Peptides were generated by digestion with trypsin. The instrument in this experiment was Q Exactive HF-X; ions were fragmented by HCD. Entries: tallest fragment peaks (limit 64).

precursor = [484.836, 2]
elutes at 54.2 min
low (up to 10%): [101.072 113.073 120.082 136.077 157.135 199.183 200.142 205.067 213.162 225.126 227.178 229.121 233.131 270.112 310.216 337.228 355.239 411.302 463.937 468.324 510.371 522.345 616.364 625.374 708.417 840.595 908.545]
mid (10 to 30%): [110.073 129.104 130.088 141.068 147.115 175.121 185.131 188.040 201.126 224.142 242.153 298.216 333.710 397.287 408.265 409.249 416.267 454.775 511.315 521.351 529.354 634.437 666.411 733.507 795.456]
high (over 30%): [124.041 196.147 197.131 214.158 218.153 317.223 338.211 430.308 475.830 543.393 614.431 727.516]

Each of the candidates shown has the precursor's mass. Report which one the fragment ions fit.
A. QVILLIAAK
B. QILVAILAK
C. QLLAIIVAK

C, namely QLLAIIVAK. Counting the matched b and y ions gives 3 for A, 7 for B and 10 for C.

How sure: 99%
Ion assignments: 147.115: y1, 218.153: y2, 317.223: y3, 430.308: y4, 543.393: y5, 614.431: y6, 727.516: y7, 840.595: y8, 242.153: b2, 355.239: b3, 129.104: y1-H2O, 130.088: y1-NH3, 200.142: y2-H2O, 201.126: y2-NH3, 224.142: b2-H2O, 225.126: b2-NH3, 337.228: b3-H2O, 338.211: b3-NH3, 408.265: b4-H2O, 409.249: b4-NH3, 521.351: b5-H2O, 634.437: b6-H2O, 733.507: b7-H2O, 101.072: a1, 214.158: a2, 475.830: prec-H2O++, 157.135: int(LA-CO), 185.131: int(LA), 199.183: int(LL-CO), 213.162: int(IV), 227.178: int(LL), 298.216: int(LLA), 397.287: int(AIIV), 411.302: int(LLAI)
Probably co-isolated: GM(+15.99)EVLLEHLLQR [z=3] - 175.121: y1, 205.067: b2, 416.267: y3, 529.354: y4, 666.411: y5, 795.456: y6, 908.545: y7